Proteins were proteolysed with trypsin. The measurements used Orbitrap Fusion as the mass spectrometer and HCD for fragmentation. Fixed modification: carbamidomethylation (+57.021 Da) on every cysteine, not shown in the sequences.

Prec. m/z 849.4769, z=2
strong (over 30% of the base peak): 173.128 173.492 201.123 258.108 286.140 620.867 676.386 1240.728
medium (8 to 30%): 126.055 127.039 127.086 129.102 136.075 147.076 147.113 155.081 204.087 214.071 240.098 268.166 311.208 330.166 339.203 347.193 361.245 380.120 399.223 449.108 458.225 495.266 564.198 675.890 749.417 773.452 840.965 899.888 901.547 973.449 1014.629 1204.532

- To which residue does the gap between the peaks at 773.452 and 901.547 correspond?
  The spacing of 128.095 matches lysine (K), whose residue mass is 128.095.

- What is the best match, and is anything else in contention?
  SIEQPEIKGNQITIK (0.99)

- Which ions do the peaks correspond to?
  1240.728 [y11+] | 620.867 [y11++] | 173.128 [a2+] | 676.386 [y12-NH3++] | 201.123 [b2+] | 258.108 [internal-EQ] | 773.452 [y7+] | 330.166 [b3+] | 240.098 [internal-EQ-H2O] | 749.417 [y13++] | 840.965 [parent-NH3++] | 901.547 [y8+] | 458.225 [b4+] | 361.245 [y3+] | 675.890 [y12-H2O++] | 1014.629 [y9+] | 129.102 [y1-H2O+] | 147.113 [y1+]

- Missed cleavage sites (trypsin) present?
  1, after K8.

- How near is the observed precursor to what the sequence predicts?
  Computed m/z 849.4753, giving +1.9 ppm error.

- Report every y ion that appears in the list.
  y1, y3, y7, y8, y9, y11 and y13.

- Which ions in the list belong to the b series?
  b2, b3 and b4.